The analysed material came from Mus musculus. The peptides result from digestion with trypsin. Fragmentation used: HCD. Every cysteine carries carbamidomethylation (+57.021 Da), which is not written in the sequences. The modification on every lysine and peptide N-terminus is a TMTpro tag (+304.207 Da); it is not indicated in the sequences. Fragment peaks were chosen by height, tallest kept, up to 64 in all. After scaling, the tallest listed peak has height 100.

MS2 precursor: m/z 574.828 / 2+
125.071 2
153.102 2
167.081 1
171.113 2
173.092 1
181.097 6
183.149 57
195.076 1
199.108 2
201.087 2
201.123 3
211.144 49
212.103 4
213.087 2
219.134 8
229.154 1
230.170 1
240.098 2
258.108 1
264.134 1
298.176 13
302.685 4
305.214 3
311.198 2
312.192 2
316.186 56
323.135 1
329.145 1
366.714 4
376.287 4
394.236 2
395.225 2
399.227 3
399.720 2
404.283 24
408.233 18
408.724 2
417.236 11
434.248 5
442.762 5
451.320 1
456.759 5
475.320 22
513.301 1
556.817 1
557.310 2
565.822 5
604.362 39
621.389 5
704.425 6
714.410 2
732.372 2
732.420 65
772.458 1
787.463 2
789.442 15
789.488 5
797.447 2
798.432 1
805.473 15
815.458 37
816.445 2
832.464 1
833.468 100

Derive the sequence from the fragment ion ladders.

Neutral precursor mass: 1147.641 Da, from m/z 574.828 at charge 2+.

y-ion series, C-terminus onward, starting at 19.018 (water plus a proton):
y2 219.134: +200.116 = a gap that could be L/I + S, or T + V
y3 316.186: +97.052 = P
y4 417.236: +101.050 = T
Remaining mass between the last y ion and MH+: 731.41 = residues not identified by this step

Here is the b series, read from the N-terminus and starting from a proton (1.007):
b1 404.283: +403.276 = V with the terminal +304.21
b2 475.320: +71.037 = A
b3 604.362: +129.042 = E
b4 732.420: +128.058 = Q
b5 833.468: +101.048 = T
Spacing between the final b ion and MH+ minus water: 297.17 = residues not identified by this step

What the steps support is VAEQTP[200.116 Da]; they leave the rest open.

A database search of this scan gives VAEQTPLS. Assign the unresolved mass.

The gap of 200.116 is LS, calculated 200.116.
Its calculated mass is 1147.641 Da, and the precursor gives 1147.641.

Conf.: confident, 99%
Peak labels: 171.113 = TP-CO internal, 173.092 = AE-CO internal, 181.097 = TP-H2O internal, 183.149 = PL-CO internal, 199.108 = TP internal, 201.087 = AE internal, 201.123 = y(2)-H2O, 211.144 = PL internal, 219.134 = y(2), 240.098 = EQ-H2O internal, 258.108 = EQ internal, 298.176 = y(3)-H2O, 305.214 = cleaved tag, 312.192 = TPL internal, 316.186 = y(3), 329.145 = AEQ internal, 376.287 = a(1), 399.227 = y(4)-H2O, 404.283 = b(1), 417.236 = y(4), 475.320 = b(2), 565.822 = parent-H2O++, 604.362 = b(3), 704.425 = a(4), 714.410 = b(4)-H2O, 732.420 = b(4), 805.473 = a(5), 815.458 = b(5)-H2O, 816.445 = b(5)-NH3, 833.468 = b(5)